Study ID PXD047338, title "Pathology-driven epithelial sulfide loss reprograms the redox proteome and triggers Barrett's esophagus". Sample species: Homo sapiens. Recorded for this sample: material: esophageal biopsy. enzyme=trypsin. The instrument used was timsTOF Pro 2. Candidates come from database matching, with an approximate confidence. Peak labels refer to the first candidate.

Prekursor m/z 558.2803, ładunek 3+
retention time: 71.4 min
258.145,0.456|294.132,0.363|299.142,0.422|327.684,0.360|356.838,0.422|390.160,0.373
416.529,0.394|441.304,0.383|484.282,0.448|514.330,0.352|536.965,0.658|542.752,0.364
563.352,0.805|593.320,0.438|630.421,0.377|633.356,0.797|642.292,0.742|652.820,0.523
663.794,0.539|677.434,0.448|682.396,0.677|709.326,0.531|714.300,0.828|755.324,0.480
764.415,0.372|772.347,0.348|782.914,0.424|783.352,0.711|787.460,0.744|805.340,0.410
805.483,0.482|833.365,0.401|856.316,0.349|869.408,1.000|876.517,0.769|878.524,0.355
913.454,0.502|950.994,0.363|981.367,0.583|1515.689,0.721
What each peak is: 563.352 -> y5; 805.483 -> y7; 876.517 -> y8; 258.145 -> b2; 787.460 -> y7-18; 390.160 -> b6-18(2+)
Assignment: EKYDNM(+15.99)AELFAVVK (prob. 90%)
Precursor error: +0.8 ppm
Backbone bonds with an ion: 4 of 13
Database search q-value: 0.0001
Source protein: Vacuolar protein sorting-associated protein 28 homolog (VPS28, Q9UK41)
Protein positions: 34-47
Measured neutral mass: 1671.819 Da
Stretches of unproven order: E1-K2, Y3-M6, E8-L9, F10-K14